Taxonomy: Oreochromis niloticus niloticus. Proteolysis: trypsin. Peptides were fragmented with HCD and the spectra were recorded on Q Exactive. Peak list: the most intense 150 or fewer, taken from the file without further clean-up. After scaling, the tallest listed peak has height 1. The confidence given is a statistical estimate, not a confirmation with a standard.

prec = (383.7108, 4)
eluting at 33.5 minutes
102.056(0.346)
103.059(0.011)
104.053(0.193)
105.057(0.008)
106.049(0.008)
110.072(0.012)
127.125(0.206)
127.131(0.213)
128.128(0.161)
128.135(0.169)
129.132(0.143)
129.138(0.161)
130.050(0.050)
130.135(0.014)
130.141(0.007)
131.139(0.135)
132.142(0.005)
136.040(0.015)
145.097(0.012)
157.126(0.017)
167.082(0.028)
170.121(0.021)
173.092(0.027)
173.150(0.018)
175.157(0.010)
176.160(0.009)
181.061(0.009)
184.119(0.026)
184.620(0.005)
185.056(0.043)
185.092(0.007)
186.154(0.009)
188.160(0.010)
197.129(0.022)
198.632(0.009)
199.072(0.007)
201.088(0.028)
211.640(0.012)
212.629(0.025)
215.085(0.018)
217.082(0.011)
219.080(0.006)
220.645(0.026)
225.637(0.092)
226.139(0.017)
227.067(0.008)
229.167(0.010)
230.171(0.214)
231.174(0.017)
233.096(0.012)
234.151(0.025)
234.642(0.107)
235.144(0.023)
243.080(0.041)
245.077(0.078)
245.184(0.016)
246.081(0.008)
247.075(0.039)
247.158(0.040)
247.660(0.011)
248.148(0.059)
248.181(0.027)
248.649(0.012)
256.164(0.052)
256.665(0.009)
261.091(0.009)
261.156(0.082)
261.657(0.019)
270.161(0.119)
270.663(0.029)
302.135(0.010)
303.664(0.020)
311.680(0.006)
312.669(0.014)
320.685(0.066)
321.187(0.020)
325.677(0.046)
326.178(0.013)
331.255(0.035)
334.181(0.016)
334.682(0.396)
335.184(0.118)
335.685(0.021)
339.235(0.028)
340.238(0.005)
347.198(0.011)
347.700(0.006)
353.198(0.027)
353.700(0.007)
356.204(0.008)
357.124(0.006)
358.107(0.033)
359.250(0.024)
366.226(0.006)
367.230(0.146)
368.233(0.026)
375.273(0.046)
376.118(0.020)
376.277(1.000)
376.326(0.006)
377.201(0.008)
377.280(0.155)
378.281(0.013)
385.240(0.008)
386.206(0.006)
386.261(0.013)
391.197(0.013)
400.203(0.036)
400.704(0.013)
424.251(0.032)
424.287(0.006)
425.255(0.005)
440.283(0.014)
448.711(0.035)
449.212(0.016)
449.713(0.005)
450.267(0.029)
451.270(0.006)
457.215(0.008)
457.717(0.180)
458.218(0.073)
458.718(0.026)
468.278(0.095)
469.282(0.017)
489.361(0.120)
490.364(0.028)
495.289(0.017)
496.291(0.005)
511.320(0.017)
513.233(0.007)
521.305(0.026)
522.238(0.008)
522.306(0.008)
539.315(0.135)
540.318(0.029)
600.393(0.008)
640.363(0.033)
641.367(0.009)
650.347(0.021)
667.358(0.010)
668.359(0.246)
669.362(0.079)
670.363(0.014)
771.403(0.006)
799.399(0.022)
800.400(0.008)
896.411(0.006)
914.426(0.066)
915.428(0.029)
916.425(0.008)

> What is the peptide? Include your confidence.
[TMT6plex]-HTAEMDELK[TMT6plex] - 99%

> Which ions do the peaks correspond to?
376.277 y1+ +K[TMT6plex], 489.361 y2+ +L, 245.184 y2++, 367.230 b1+ +[TMT6plex]-H, 184.119 b1++, 468.278 b2+ +T, 234.642 b2++, 539.315 b3+ +A, 270.161 b3++, 668.359 b4+ +E, 334.682 b4++, 799.399 b5+ +M, 400.203 b5++, 914.426 b6+ +D, 457.717 b6++, 522.238 b7++ +E, 359.250 y1-NH3+, 600.393 y3-H2O+, 450.267 b2-H2O+, 225.637 b2-H2O++, 521.305 b3-H2O+, 261.156 b3-H2O++, 650.347 b4-H2O+, 325.677 b4-H2O++, 391.197 b5-H2O++, 896.411 b6-H2O+, 448.711 b6-H2O++, 513.233 b7-H2O++, 339.235 a1+, 440.283 a2+, 511.320 a3+, 640.363 a4+, 771.403 a5+, 145.097 TA-CO internal, 173.092 TA internal, 201.088 AE internal, 217.082 DE-CO internal, 219.080 MD-CO internal, 227.067 DE-H2O internal, 233.096 EM-CO internal, 243.080 EM-H2O internal, 245.077 DE internal, 247.075 MD internal, 261.091 EM internal, 302.135 TAE internal, 358.107 EMD-H2O internal, 376.118 EMD internal, 102.056 imm E, 104.053 imm M, 110.072 imm H, 230.171 whole tag, 127.125 tag reporter, 127.131 tag reporter, 128.128 tag reporter, 128.135 tag reporter, 129.132 tag reporter, 129.138 tag reporter, 130.135 tag reporter, 130.141 tag reporter, 131.139 tag reporter, 103.059 imm E iso1, 105.057 imm M iso1, 132.142 tag reporter iso1, 184.620 b1++ iso1, 226.139 b2-H2O++ iso1, 231.174 whole tag iso1, 235.144 b2++ iso1, 246.081 DE internal iso1, 261.657 b3-H2O++ iso1, 270.663 b3++ iso1, 326.178 b4-H2O++ iso1, 335.184 b4++ iso1, 335.685 b4++ iso2, 340.238 a1+ iso1, 368.233 b1+ iso1, 377.280 y1+ iso1, 378.281 y1+ iso2, 400.704 b5++ iso1, 449.212 b6-H2O++ iso1, 449.713 b6-H2O++ iso2, 451.270 b2-H2O+ iso1, 458.218 b6++ iso1, 458.718 b6++ iso2, 469.282 b2+ iso1, 490.364 y2+ iso1, 522.306 b3-H2O+ iso1, 540.318 b3+ iso1, 641.367 a4+ iso1, 669.362 b4+ iso1, 670.363 b4+ iso2, 800.400 b5+ iso1, 915.428 b6+ iso1, 916.425 b6+ iso2

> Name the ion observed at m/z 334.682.
At m/z 334.682 the ion is b4++, which denotes the first 4 residues (HTAE), charge 2+.